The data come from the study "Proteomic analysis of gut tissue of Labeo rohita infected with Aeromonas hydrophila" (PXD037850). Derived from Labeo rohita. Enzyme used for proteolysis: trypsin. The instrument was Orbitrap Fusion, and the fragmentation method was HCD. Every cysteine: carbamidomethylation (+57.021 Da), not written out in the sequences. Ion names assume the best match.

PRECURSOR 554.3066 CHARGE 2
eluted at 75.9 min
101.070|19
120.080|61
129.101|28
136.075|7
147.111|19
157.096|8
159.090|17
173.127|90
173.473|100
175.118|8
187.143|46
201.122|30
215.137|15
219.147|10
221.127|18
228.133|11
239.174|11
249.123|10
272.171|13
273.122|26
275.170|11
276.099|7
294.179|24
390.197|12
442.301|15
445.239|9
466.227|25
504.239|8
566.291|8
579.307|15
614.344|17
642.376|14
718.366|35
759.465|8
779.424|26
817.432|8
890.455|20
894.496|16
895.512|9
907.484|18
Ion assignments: 147.111: y1 +K, 294.179: y2 +F, 466.227: y4 +GD, 579.307: y5 +I, 779.424: y7 +SL, 907.484: y8 +Q, 201.122: b2 +SI, 642.376: b6, 129.101: y1-H2O, 890.455: y8-NH3, 445.239: y8-H2O^2, 173.127: a2, 101.070: Imm-Q, 120.080: Imm-F
Best hit: SIQSLIGDFK (near certain)
PTMs: none | Formula: C50H82N12O16 | Share of listed intensity explained: 47% | Source protein: Syntaxin-binding 2-like protein (ROHU_012978, A0A498LF85) | Protein positions: 83-92 | Observed mass: 1106.599 Da | Residues the ladder does not order: S1-I2, S4-L5, G7-D8